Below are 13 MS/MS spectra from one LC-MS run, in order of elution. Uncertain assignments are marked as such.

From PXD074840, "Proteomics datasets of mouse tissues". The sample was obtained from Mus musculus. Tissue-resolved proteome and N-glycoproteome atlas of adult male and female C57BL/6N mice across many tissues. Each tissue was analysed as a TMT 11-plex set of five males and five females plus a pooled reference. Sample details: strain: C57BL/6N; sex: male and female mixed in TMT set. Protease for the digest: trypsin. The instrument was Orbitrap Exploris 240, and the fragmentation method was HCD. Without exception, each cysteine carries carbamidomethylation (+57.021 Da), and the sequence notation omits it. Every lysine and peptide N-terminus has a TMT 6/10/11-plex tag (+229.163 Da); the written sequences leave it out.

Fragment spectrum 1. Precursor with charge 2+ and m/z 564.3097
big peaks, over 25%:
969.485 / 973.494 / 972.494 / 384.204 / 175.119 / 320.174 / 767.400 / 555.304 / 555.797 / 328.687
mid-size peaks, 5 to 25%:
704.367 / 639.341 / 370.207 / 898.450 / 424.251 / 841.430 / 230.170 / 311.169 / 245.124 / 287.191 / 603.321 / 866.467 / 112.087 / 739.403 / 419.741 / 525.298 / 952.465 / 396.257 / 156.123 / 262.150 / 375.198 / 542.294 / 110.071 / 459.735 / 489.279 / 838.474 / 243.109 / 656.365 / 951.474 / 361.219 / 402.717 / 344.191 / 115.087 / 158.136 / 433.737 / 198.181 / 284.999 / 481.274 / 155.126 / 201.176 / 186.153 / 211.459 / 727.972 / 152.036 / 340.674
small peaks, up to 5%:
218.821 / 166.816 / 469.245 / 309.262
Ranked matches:
1. GHTNQVSR (prob. 0.99)
Bond coverage: 7 of 7
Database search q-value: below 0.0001
Observed mass: 1126.605 Da
Order not fixed by the main ion series: none
Peak assignments:
* 110.07 = immonium H
* 112.09 = immonium R-NH3
* 175.12 = y1
* 230.17 = tag ion
* 243.11 = internal NQ
* 245.12 = y2-NH3
* 262.15 = y2
* 287.19 = b1
* 311.17 = b4-H2O++
* 320.17 = b4++
* 344.19 = y3-NH3
* 361.22 = y3
* 375.20 = b5-H2O++
* 384.20 = b5++
* 396.26 = a2
* 424.25 = b2
* 433.74 = b6++
* 489.28 = y4
* 525.30 = b3
* 555.30 = p-H2O++
* 555.80 = p-NH3++
* 603.32 = y5
* 639.34 = b4
* 704.37 = y6
* 739.40 = a5
* 767.40 = b5
* 838.47 = a6
* 841.43 = y7
* 866.47 = b6

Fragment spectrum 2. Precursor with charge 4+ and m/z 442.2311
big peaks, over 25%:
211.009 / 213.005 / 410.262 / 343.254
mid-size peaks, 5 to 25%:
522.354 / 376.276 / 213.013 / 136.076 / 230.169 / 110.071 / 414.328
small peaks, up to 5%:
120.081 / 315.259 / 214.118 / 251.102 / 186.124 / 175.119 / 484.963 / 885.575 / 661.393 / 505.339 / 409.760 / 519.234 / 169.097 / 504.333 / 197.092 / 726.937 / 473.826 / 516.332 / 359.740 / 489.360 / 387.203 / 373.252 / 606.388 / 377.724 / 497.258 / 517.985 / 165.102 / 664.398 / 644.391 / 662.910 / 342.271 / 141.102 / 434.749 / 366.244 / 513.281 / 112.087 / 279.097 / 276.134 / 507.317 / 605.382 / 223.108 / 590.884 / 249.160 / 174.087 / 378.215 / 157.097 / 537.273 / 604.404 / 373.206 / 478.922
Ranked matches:
1. REEELREYQER (prob. 0.60)
Observed mass: 1764.895 Da
Peak assignments:
* 112.09 = immonium R-NH3
* 136.08 = immonium Y
* 175.12 = y1
* 230.17 = tag ion
* 249.16 = b2-H2O++
* 387.20 = b4++
* 497.26 = y7++
* 513.28 = b6-NH3++

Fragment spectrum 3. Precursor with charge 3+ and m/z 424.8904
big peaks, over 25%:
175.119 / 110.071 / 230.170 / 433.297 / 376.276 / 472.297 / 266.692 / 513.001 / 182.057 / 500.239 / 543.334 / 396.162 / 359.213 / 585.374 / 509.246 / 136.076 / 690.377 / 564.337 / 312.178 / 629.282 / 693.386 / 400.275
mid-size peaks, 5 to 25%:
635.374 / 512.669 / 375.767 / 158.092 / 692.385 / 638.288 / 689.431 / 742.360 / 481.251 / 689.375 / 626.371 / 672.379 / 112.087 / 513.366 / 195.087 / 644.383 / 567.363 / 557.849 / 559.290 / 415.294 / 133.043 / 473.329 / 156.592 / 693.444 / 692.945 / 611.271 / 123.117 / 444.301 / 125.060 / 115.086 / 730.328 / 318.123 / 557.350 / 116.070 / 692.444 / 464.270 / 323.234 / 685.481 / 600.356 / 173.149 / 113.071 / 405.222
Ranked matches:
1. ELATEGMHR (prob. 0.99)
Bond coverage: 7 of 8
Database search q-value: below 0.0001
Observed mass: 1271.649 Da
Order not fixed by the main ion series: G6-M7
Peak assignments:
* 110.07 = immonium H
* 112.09 = immonium R-NH3
* 156.59 = y2++
* 158.09 = y1-NH3
* 175.12 = y1
* 230.17 = tag ion
* 312.18 = y2
* 359.21 = b1
* 444.30 = a2
* 472.30 = b2
* 500.24 = y4
* 543.33 = b3
* 611.27 = y5-H2O
* 626.37 = b4-H2O
* 629.28 = y5
* 644.38 = b4
* 730.33 = y6

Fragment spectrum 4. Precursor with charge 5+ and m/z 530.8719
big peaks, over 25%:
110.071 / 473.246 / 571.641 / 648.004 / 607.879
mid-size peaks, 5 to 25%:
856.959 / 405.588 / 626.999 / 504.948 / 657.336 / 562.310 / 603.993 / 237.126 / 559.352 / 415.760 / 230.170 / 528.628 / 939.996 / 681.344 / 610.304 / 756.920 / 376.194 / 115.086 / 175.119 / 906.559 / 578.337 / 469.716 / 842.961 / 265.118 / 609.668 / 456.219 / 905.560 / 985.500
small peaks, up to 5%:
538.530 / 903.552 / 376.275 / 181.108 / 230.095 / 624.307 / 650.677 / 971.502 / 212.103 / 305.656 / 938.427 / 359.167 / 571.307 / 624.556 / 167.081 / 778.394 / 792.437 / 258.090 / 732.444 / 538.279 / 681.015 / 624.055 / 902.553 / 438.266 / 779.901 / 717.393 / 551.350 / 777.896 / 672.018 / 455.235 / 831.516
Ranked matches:
1. NKEWRPQDAEPCAHPNSR (prob. 0.99)
Bond coverage: 10 of 17
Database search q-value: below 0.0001
Observed mass: 2649.323 Da
Order not fixed by the main ion series: N1-E3, W4-D8, N16-S17
Peak assignments:
* 110.07 = immonium H
* 175.12 = y1
* 212.10 = internal PN
* 230.10 = internal PC-CO
* 230.17 = tag ion
* 237.13 = y4++
* 258.09 = internal PC
* 305.66 = y5++
* 359.17 = y3-NH3
* 376.19 = y3
* 415.76 = b3++
* 455.24 = y4-H2O
* 456.22 = y4-NH3
* 469.72 = y8++
* 473.25 = y4
* 504.95 = b8+++
* 528.63 = b9+++
* 571.64 = b10+++
* 578.34 = b5-NH3++
* 603.99 = b11+++
* 610.30 = y5
* 657.34 = b12+++
* 681.02 = b13+++
* 681.34 = y6
* 756.92 = b8++
* 792.44 = b9++
* 856.96 = b10++
* 938.43 = y8
* 985.50 = b12++

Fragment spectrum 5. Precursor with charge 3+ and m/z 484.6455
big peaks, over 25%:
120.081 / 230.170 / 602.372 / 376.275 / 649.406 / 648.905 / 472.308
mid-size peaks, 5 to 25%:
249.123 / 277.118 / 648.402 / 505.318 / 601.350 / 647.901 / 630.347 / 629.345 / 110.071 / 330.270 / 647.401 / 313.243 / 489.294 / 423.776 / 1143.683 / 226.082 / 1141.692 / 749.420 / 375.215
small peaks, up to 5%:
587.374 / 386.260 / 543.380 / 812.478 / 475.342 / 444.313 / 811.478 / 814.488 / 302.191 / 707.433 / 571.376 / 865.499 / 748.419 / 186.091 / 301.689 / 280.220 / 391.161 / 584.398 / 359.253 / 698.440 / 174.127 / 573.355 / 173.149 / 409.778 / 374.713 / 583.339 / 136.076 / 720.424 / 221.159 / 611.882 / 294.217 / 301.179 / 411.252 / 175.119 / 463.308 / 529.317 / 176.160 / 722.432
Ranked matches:
1. KSATMVK (prob. 0.90)
Bond coverage: 5 of 6
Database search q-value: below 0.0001
Observed mass: 1450.915 Da
Order not fixed by the main ion series: S2-A3
Peak assignments:
* 230.17 = tag ion
* 294.22 = b1++
* 376.28 = y1
* 423.78 = b4++
* 475.34 = y2
* 489.29 = b5++
* 707.43 = y4
* 865.50 = y6

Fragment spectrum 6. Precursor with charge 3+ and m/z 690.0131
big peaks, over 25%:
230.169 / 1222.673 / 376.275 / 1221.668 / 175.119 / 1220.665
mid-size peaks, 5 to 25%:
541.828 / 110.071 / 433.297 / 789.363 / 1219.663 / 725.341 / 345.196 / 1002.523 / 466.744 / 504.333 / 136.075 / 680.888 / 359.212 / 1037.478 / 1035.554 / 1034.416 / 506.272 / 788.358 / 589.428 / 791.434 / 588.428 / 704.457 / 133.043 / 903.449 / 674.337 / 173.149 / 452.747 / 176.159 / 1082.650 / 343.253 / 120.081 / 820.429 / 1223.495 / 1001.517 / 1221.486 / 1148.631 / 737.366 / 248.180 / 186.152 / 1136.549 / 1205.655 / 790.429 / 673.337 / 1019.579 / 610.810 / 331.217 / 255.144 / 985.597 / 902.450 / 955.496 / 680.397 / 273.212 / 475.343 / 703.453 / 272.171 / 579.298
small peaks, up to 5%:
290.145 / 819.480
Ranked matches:
1. RVCGTEVGCSNIAYPR (prob. 0.90)
Bond coverage: 7 of 15
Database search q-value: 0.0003
Observed mass: 2067.017 Da
Order not fixed by the main ion series: R1-E6, G8-C9, S10-N11, A13-Y14
Peak assignments:
* 133.04 = immonium C(cam)
* 136.08 = immonium Y
* 175.12 = y1
* 230.17 = tag ion
* 255.14 = y2-NH3
* 272.17 = y2
* 466.74 = b6++
* 506.27 = y4
* 725.34 = b11++
* 820.43 = y7
* 1037.48 = y9
* 1136.55 = y10

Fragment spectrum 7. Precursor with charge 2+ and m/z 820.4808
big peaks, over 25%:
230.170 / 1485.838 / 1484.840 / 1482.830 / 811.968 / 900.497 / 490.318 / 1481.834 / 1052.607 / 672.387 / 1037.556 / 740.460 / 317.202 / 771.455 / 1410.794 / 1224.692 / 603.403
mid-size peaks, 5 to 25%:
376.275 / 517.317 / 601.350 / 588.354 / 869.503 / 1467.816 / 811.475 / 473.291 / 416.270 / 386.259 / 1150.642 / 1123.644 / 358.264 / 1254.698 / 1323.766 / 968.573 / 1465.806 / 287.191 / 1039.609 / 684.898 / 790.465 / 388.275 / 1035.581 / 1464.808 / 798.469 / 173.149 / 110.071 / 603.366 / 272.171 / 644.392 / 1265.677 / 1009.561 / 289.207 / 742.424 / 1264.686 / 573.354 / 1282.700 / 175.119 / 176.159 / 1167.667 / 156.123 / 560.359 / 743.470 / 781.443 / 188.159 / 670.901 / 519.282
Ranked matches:
1. GVSQAVEHINK (prob. 0.99)
Bond coverage: 10 of 10
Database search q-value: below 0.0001
Observed mass: 1638.947 Da
Order not fixed by the main ion series: none
Peak assignments:
* 110.07 = immonium H
* 230.17 = tag ion
* 287.19 = b1
* 358.26 = a2
* 376.28 = y1
* 386.26 = b2
* 473.29 = b3
* 490.32 = y2
* 519.28 = b8++
* 573.35 = a4
* 601.35 = b4
* 603.40 = y3
* 644.39 = a5
* 672.39 = b5
* 740.46 = y4
* 771.46 = b6
* 811.48 = p-H2O++
* 811.97 = p-NH3++
* 869.50 = y5
* 900.50 = b7
* 968.57 = y6
* 1009.56 = a8
* 1037.56 = b8
* 1039.61 = y7
* 1150.64 = b9
* 1167.67 = y8
* 1254.70 = y9
* 1264.69 = b10

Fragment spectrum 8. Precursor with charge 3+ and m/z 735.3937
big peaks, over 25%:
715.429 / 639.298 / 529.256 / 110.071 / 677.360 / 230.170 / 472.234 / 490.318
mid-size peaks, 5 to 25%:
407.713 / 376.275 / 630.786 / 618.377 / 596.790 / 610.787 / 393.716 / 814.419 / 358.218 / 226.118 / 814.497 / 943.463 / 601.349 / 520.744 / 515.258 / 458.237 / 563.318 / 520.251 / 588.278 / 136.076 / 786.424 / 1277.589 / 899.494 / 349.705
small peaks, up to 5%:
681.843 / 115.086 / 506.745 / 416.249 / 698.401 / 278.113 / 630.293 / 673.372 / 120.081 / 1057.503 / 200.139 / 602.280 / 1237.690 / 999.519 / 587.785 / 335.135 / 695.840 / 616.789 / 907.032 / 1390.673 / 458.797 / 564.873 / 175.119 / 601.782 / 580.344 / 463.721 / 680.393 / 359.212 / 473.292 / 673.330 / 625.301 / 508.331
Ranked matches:
1. WFNHENYGLVPQNK (prob. 0.99)
Bond coverage: 13 of 13
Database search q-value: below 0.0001
Observed mass: 2203.159 Da
Order not fixed by the main ion series: none
Peak assignments:
* 110.07 = immonium H
* 120.08 = immonium F
* 136.08 = immonium Y
* 226.12 = internal PQ
* 230.17 = tag ion
* 278.11 = internal NY
* 335.14 = internal NYG
* 349.71 = y4-NH3++
* 358.22 = y4++
* 376.28 = y1
* 407.71 = b4++
* 416.25 = b1
* 463.72 = b5-NH3++
* 472.23 = b5++
* 473.29 = y2-NH3
* 490.32 = y2
* 520.25 = b6-H2O++
* 520.74 = b6-NH3++
* 529.26 = b6++
* 563.32 = b2
* 601.35 = y3-NH3
* 601.78 = b7-H2O++
* 602.28 = b7-NH3++
* 610.79 = b7++
* 618.38 = y3
* 630.29 = b8-H2O++
* 630.79 = b8-NH3++
* 639.30 = b8++
* 677.36 = b3
* 695.84 = b9++
* 698.40 = y4-NH3
* 715.43 = y4
* 786.42 = a4
* 814.42 = b4
* 814.50 = y5
* 943.46 = b5
* 1057.50 = b6
* 1277.59 = b8
* 1390.67 = b9

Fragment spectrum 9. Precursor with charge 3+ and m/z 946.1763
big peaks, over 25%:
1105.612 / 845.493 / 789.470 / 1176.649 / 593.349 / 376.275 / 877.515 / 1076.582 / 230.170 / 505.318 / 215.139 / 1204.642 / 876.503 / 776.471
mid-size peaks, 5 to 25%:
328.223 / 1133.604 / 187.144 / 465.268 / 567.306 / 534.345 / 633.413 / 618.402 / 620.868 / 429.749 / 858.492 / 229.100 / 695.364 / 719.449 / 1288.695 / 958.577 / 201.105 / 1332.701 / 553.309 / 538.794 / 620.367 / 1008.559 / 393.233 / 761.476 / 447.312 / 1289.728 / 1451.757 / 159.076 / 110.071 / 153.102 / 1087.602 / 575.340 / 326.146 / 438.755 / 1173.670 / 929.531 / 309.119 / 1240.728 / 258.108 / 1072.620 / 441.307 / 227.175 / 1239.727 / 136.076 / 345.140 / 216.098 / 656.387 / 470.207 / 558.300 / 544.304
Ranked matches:
1. YLSPVSAEGAQGGTIAPMTGTIEK (prob. 0.99)
Bond coverage: 18 of 23
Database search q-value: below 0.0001
Observed mass: 2835.507 Da
Order not fixed by the main ion series: L2-S3, P4-V5, A7-E8, G12-T14
Peak assignments:
* 136.08 = immonium Y
* 159.08 = internal SA
* 187.14 = internal TI-CO
* 201.11 = internal PM-CO
* 215.14 = internal TI
* 216.10 = internal GGT
* 229.10 = internal PM
* 230.17 = tag ion
* 258.11 = internal AEG
* 345.14 = internal SAEG
* 376.28 = y1
* 393.23 = b1
* 505.32 = y2
* 544.30 = y8-H2O++
* 553.31 = y8++
* 575.34 = b3-H2O
* 593.35 = b3
* 618.40 = y3
* 719.45 = y4
* 761.48 = a5
* 776.47 = y5
* 789.47 = b5
* 858.49 = b6-H2O
* 876.50 = b6
* 877.52 = y6
* 929.53 = b7-H2O
* 1008.56 = y7
* 1076.58 = b8
* 1087.60 = y8-H2O
* 1105.61 = y8
* 1133.60 = b9
* 1176.65 = y9
* 1204.64 = b10
* 1289.73 = y10
* 1332.70 = b11

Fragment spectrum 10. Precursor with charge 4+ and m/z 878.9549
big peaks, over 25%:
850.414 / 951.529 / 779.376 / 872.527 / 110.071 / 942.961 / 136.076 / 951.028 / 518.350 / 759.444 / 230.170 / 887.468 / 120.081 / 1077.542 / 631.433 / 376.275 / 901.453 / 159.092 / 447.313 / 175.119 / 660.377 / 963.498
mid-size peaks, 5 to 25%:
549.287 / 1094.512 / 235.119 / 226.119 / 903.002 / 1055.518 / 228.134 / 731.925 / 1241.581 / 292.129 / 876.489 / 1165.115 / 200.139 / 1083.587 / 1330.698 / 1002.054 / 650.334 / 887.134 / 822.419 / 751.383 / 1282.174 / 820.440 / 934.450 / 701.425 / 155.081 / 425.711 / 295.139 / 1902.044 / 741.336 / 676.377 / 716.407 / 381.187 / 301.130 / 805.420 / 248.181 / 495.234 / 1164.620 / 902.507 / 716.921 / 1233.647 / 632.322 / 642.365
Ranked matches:
1. VEMFFKDDANNDPQWSEEQLIAAK (prob. 0.90)
Bond coverage: 6 of 23
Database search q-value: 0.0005
Observed mass: 3511.790 Da
Order not fixed by the main ion series: V1-D12, P13-Q14, W15-L20
Peak assignments:
* 120.08 = immonium F
* 159.09 = immonium W
* 230.17 = tag ion
* 376.28 = y1
* 447.31 = y2
* 518.35 = y3
* 631.43 = y4
* 934.45 = b12-NH3++
* 942.96 = b12++
* 1055.52 = b14++

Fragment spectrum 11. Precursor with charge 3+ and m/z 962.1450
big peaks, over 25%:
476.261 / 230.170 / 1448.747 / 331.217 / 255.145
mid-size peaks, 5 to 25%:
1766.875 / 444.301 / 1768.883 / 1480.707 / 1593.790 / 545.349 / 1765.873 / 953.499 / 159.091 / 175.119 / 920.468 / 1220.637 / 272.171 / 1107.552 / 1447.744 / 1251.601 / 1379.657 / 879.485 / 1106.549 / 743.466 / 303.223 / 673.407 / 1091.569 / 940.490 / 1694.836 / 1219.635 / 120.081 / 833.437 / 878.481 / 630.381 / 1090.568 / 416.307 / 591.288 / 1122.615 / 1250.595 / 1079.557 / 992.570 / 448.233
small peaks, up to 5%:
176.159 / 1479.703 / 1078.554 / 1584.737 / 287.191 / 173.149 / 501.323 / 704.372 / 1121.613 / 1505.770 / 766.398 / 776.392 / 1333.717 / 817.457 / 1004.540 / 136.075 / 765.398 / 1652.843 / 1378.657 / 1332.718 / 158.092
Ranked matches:
1. TLWLWECDITAEGCKDLCR (prob. 0.90)
Bond coverage: 7 of 18
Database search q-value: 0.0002
Observed mass: 2883.413 Da
Order not fixed by the main ion series: W5-D8, I9-D16, L17-C18
Peak assignments:
* 158.09 = y1-NH3
* 159.09 = immonium W
* 175.12 = y1
* 230.17 = tag ion
* 303.22 = a1
* 331.22 = b1
* 416.31 = a2
* 444.30 = b2
* 448.23 = y3
* 630.38 = b3
* 743.47 = b4
* 776.39 = y11++
Probably co-isolated: TLTQCSWLLDGFPR (2+, m/z 962.00): y2 272.17, y4 476.26, b3 545.35, y5 591.29, b4 673.41, y6 704.37, y7 817.46, b5 833.44, b6 920.47, y9 1090.57, b7 1106.55, b8 1219.64, y10 1250.60, b9 1332.72, y11 1378.66, b10 1447.74, y12 1479.70

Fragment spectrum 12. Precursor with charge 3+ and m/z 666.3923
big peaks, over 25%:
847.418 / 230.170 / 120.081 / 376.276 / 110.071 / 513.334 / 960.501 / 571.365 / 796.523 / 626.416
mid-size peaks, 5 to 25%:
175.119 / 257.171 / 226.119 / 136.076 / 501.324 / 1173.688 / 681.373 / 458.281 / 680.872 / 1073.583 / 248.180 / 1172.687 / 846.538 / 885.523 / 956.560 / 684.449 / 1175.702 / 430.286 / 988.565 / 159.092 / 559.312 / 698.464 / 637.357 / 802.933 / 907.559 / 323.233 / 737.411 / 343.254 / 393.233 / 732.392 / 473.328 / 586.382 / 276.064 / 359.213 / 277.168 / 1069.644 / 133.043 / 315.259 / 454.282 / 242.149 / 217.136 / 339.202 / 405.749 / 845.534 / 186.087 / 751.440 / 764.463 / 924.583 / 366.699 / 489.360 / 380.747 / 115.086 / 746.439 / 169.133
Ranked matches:
1. TVAACDLLQGLLHK (prob. 0.99)
Bond coverage: 10 of 13
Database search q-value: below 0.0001
Observed mass: 1996.155 Da
Order not fixed by the main ion series: T1-V2, A4-C5, G10-L11
Peak assignments:
* 110.07 = immonium H
* 133.04 = immonium C(cam)
* 186.09 = internal QG
* 230.17 = tag ion
* 242.15 = internal LQ
* 257.17 = y2++
* 276.06 = internal CD
* 376.28 = y1
* 430.29 = b2
* 454.28 = y6-NH3++
* 473.33 = a3
* 501.32 = b3
* 513.33 = y2
* 626.42 = y3
* 732.39 = b5
* 796.52 = y5
* 802.93 = b13-NH3++
* 847.42 = b6
* 907.56 = y6-NH3
* 924.58 = y6
* 960.50 = b7
* 1073.58 = b8
Probably co-isolated: EVILSGGAINSPQLLMLSGVGNADDLRK (5+, m/z 665.98): b2 458.28, b3 571.37, b4 684.45, b7 885.52, b8 956.56, b9 1069.64

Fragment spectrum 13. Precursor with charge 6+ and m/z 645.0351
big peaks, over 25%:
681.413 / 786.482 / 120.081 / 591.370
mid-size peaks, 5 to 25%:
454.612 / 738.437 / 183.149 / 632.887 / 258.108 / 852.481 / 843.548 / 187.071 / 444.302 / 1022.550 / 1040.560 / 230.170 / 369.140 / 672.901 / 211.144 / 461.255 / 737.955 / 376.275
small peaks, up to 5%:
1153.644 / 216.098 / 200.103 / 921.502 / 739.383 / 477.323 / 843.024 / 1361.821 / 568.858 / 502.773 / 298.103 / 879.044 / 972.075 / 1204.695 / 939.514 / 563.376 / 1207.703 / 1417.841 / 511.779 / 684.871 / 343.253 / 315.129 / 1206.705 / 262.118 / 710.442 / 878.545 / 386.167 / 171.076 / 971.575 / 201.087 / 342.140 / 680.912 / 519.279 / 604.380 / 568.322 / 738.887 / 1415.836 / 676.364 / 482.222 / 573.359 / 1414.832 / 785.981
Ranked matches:
1. LTFFNSTLNTSGLVAQGEALPIPGAHRPGLVTK (prob. 0.99)
Bond coverage: 20 of 32
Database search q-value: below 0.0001
Observed mass: 3864.167 Da
Order not fixed by the main ion series: N9-Q16, G17-E18, H26-R27, P28-V31
Peak assignments:
* 120.08 = immonium F
* 183.15 = internal LP-CO
* 187.07 = internal GE
* 200.10 = internal AQ
* 201.09 = internal EA
* 211.14 = internal LP
* 216.10 = internal NT
* 230.17 = tag ion
* 258.11 = internal GEA
* 262.12 = internal FN
* 315.13 = internal QGE
* 343.25 = b1
* 376.28 = y1
* 386.17 = internal AQGE
* 444.30 = b2
* 454.61 = y11+++
* 477.32 = y2
* 519.28 = internal PGAHR
* 563.38 = a3
* 568.86 = y8++
* 573.36 = b3-H2O
* 591.37 = b3
* 604.38 = y9++
* 632.89 = y10++
* 672.90 = y11-NH3++
* 681.41 = y11++
* 710.44 = a4
* 737.96 = y12++
* 738.44 = b4
* 786.48 = y13++
* 843.02 = y14++
* 843.55 = y6
* 852.48 = b5
* 878.55 = y15++
* 879.04 = y15++ isotope
* 921.50 = b6-H2O
* 939.51 = b6
* 971.58 = y17++
* 972.08 = y17++ isotope
* 1022.55 = b7-H2O
* 1040.56 = b7
* 1153.64 = b8
* 1361.82 = y11